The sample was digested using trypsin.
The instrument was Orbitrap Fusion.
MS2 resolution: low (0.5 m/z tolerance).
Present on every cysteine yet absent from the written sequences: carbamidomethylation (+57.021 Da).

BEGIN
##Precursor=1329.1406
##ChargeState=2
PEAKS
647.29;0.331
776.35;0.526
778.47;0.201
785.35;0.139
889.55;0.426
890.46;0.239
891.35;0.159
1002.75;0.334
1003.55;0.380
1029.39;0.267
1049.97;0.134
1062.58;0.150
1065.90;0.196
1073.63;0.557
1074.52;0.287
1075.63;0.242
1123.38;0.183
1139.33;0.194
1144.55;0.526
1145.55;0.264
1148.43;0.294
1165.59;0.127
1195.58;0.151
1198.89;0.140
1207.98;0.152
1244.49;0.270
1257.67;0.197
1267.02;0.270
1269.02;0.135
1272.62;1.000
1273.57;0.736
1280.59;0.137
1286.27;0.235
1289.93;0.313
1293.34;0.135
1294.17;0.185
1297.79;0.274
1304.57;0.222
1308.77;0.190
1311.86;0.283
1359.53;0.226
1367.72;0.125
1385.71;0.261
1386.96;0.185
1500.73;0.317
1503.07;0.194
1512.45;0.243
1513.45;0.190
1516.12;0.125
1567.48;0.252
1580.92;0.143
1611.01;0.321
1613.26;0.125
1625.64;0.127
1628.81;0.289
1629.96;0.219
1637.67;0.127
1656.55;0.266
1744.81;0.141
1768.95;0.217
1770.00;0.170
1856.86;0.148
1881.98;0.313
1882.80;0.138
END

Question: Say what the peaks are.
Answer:
- 647.29: y5+
- 776.35: y6+
- 785.35: b7+
- 889.55: y7+
- 890.46: y7+ 13C
- 1029.39: b9+
- 1073.63: y9+
- 1074.52: y9+ 13C
- 1144.55: y10+
- 1145.55: y10+ 13C
- 1244.49: a12+ or y22++
- 1272.62: y11+
- 1273.57: y11+ 13C
- 1367.72: y12-H2O+ or b13-H2O+
- 1385.71: y12+
- 1500.73: y13+
- 1628.81: y15+
- 1629.96: y15+ 13C
- 1637.67: b16-H2O+
- 1768.95: b17+
- 1770.00: b17+ 13C
- 1881.98: b18+
- 1882.80: b18+ 13C

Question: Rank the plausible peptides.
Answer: AVELDQEEDGADIQAALLEWTGQR (prob. 0.99)

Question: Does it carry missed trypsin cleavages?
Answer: None.

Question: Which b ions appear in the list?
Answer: b7, b9, b17 and b18.

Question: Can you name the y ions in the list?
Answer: y5, y6, y7, y9, y10, y11, y12, y13 and y15.

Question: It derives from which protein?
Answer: Glutaredoxin domain-containing protein (KP509_37G066100, A0A8T2Q9V9), residues 42 to 65.